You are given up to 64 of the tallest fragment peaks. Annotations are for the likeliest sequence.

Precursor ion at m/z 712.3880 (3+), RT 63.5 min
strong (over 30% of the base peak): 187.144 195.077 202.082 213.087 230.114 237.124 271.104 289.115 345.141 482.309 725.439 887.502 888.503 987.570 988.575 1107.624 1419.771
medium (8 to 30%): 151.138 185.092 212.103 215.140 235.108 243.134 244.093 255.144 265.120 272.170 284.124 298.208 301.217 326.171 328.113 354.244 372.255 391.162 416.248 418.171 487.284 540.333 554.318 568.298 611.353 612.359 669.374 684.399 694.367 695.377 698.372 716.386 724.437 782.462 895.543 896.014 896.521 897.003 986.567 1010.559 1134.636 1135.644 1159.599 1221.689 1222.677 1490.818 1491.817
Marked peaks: y1 +K(+4.03) = 151.138, y2 +F = 298.208, y4 +IE = 540.333, y5 +E = 669.374, y6 +L = 782.462, y7 +I = 895.543, y8 +D = 1010.559, y9 +P = 1107.624, y9(2+) = 554.318, y12 +PNT = 1419.771, y13 +A = 1490.818, y16(2+) +PAK(+4.03) = 896.014, b2 +TQ = 230.114, b3 +D = 345.141, b7 = 716.386, y16-NH3(2+) = 887.502, b2-H2O = 212.103, b2-NH3 = 213.087, b3-NH3 = 328.113, b7-H2O = 698.372, DPA internal = 284.124, PAK(+4.03) internal = 301.217, PDI internal = 326.171, PAK(+4.03)A internal = 372.255, PDILE internal = 568.298, y16(2+) isotope = 896.521, y13 isotope = 1491.817
Rank 1: TQDPAK(+4.03)APNTPDILEIEFK(+4.03) (prob. 99%)
PTMs: a SILAC label on K6 and a SILAC label on K19
Monoisotopic mass: 2134.1398 Da
Bonds covered: 12 of 18
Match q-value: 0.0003
Protein: Argininosuccinate synthase (ASS1, P00966)
Protein positions: 210-228
Protein's organism: Homo sapiens
Residues the ladder does not order: T1-Q2, P4-K6, P8-T10, I16-E17

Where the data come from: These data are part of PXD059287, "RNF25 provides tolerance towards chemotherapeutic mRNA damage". The specimen is from Homo sapiens. Experimental condition: strain: HAP1; material: cells; dose: 5 µM; time: 4 hours; extract: diGly (ubiquitin remnant) peptide enrichment. The digest was prepared with trypsin. Run on Q Exactive Plus, fragmented with HCD.